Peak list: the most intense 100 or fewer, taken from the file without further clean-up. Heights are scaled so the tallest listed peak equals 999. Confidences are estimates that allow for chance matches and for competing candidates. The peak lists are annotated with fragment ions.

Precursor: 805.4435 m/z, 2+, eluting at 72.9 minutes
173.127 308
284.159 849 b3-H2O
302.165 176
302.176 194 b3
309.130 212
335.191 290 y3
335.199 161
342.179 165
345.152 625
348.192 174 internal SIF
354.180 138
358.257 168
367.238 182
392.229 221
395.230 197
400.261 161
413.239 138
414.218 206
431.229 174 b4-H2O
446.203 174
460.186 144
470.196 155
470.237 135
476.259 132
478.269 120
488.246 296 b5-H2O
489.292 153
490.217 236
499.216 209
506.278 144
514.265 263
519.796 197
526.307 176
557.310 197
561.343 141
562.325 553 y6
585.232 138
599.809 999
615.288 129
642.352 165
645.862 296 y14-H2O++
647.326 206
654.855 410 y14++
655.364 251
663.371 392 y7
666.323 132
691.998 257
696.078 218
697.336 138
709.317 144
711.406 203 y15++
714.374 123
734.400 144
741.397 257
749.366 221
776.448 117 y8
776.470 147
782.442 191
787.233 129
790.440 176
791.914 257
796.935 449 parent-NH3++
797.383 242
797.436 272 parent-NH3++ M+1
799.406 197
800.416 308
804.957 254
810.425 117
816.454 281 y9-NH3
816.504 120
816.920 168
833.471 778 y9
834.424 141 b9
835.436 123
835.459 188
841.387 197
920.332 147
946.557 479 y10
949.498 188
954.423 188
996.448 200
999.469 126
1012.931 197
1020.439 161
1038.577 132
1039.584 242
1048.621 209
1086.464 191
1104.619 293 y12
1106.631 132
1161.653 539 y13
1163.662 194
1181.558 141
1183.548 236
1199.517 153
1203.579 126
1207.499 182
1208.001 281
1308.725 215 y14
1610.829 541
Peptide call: TSIFGGTIGLTGAVSTK
Probability correct: 99%
Modifications: none; Chemical formula: C71H120N18O24; Share of listed intensity explained: 32%; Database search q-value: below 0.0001; Measured neutral mass: 1608.872 Da

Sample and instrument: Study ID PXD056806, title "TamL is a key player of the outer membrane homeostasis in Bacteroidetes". The sample under study is from Flavobacterium johnsoniae. Sample conditions: medium: CYE medium. Digested with trypsin. For these measurements the instrument was timsTOF Pro.